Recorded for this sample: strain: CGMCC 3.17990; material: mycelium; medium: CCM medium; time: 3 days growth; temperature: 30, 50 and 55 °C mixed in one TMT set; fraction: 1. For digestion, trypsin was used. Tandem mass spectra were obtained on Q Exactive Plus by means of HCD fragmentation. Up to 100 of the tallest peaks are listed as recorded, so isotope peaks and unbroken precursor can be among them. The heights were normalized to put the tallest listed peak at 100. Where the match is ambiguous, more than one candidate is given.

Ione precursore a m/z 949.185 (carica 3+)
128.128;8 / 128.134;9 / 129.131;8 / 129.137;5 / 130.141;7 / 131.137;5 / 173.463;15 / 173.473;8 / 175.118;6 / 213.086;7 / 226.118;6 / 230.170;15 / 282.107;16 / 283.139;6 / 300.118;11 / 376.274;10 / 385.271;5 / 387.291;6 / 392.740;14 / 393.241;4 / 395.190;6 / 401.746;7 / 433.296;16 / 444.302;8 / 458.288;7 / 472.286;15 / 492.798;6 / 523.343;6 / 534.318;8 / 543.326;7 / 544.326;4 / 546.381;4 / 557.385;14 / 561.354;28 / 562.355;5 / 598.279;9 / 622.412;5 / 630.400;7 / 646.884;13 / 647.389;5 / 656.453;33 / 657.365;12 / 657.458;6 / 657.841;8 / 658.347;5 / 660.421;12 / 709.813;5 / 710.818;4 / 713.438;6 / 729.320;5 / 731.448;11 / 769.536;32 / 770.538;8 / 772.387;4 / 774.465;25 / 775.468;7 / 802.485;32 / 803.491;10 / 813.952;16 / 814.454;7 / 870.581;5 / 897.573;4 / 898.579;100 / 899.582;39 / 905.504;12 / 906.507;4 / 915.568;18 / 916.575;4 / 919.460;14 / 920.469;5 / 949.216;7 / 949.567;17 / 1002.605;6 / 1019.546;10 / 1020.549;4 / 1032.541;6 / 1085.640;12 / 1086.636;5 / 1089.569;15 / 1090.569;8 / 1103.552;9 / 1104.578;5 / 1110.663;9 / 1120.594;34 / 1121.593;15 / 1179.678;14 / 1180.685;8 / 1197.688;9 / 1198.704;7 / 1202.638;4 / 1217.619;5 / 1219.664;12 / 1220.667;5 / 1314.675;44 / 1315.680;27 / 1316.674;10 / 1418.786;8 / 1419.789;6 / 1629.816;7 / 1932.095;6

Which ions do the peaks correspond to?
* 175.118 = y1
* 472.286 = y4
* 543.326 = y5
* 657.365 = y6
* 772.387 = y7
* 919.460 = y8
* 1032.541 = y9
* 1089.569 = y10
* 1217.619 = y11
* 1314.675 = y12
* 657.841 = y12^2
* 1629.816 = y15
* 444.302 = b2
* 630.400 = b4
* 731.448 = b5
* 802.485 = b6
* 915.568 = b7
* 1002.605 = b8
* 1418.786 = b12
* 713.438 = b5-H2O
* 1085.640 = b9-H2O
* 283.139 = internal PQG
* 230.170 = whole tag
* 128.128 = reporter
* 128.134 = reporter
* 129.131 = reporter
* 129.137 = reporter
* 130.141 = reporter
* 131.137 = reporter
* 544.326 = y5 13C
* 658.347 = y12^2 13C
* 803.491 = b6 13C
* 916.575 = b7 13C
* 920.469 = y8 13C
* 1086.636 = b9-H2O 13C
* 1090.569 = y10 13C
* 1315.680 = y12 13C
* 1316.674 = y12 13C2
* 1419.789 = b12 13C

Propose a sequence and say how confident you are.
(tmt)-LTSVTALSTISDLPQGIFDNAPTVR
P(correct): 99%
Alternatives: none found

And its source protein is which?
UDP-glucose-glycoprotein glucosyltransferase-like protein (CTHT_0048990, G0SB58, Chaetomium thermophilum), residues 862 to 886.